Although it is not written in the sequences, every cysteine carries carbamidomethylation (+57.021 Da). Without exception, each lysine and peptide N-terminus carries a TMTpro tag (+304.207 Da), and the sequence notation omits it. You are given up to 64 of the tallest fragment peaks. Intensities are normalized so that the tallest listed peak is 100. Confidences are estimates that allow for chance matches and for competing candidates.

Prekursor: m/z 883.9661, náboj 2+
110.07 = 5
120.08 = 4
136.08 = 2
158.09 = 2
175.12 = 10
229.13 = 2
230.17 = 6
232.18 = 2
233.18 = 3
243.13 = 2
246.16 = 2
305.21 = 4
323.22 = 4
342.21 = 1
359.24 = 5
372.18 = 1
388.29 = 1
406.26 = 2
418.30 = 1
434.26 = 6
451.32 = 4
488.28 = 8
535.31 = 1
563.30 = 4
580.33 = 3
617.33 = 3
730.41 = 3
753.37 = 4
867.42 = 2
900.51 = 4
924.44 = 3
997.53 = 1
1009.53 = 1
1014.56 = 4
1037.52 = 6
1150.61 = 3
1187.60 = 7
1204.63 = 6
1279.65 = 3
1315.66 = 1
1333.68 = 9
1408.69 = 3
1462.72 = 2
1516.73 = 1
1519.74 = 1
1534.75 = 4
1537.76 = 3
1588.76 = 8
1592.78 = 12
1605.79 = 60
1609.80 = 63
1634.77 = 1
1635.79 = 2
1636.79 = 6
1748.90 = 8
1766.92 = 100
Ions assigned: y1-NH3 158.09, y1 175.12, y2-NH3 229.13, y2 246.16, whole tag 305.21, y3-NH3 342.21, y3 359.24, internal LEE 372.18, a1 406.26, b1 434.26, y4 488.28, a2 535.31, b2 563.30, y5 617.33, y6 730.41, b3 753.37, b4 867.42, y8 900.51, b5 924.44, y9-NH3 997.53, a6 1009.53, y9 1014.56, b6 1037.52, b7 1150.61, y10-NH3 1187.60, y10 1204.63, b8 1279.65, y11-H2O 1315.66, y11 1333.68, b9 1408.69, prec 1766.92
Peptide: EEW(+3.99)NGLLEELAR
Match confidence: good, 90%
PTMs: oxidation to kynurenine on W3; Chemical formula: C71[13C]7H124N18[15N]2O26; Mass error: +0.3 ppm; Cleavages seen: 11 of 11; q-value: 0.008

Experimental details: Biological source: Python bivittatus. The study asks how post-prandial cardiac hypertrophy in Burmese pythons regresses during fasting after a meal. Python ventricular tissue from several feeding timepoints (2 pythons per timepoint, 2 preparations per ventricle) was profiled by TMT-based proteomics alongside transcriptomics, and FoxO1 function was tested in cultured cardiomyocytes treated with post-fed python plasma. Digest: trypsin. MS instrument: Q Exactive HF-X. Peaks come from MaxQuant's processed lists, in which most multiply charged fragments are given as 1+.